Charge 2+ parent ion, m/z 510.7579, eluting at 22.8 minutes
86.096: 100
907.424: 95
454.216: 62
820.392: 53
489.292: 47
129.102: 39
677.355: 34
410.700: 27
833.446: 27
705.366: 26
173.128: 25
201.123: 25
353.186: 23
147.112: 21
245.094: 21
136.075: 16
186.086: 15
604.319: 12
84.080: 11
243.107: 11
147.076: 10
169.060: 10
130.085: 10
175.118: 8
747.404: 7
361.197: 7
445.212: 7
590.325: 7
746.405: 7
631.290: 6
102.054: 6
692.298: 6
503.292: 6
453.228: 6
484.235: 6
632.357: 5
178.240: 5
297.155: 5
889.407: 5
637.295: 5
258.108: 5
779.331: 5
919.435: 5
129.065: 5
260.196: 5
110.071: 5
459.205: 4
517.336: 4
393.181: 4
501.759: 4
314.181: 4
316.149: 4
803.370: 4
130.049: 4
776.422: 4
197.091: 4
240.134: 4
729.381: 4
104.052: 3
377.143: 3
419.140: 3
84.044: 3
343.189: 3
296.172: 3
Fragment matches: 147.112: y(1) +K | 489.292: y(3) +WR | 604.319: y(4) +D | 705.366: y(5) +T | 353.186: y(5)^2 | 820.392: y(6) +D | 410.700: y(6)^2 | 907.424: y(7) +S | 454.216: y(7)^2 | 201.123: b(2) +IS | 316.149: b(3) +D | 129.102: y(1)-18 | 130.085: y(1)-17 | 803.370: y(6)-17 | 889.407: y(7)-18 | 445.212: y(7)-18^2 | 173.128: a(2) | 343.189: int WR | 419.140: int SDTD | 84.080: immonium K-17 | 86.096: immonium L/I
Candidate peptides:
* ISDTDWRK (near certain)
Modifications: none; Elemental formula: C44H69N13O15; Calculated mass: 1019.5036 Da; Precursor mass error: -2.3 ppm; Matched intensity: 65%; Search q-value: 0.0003; Observed mass: 1019.501 Da; Residues whose order the peaks leave open: W6-R7

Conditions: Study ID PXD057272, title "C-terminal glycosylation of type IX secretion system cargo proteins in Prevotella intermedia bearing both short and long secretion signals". The sample under study is from Prevotella intermedia ATCC 25611 = DSM 20706. The proteins underwent trypsin digestion. Run on Orbitrap Fusion Lumos, fragmented with HCD.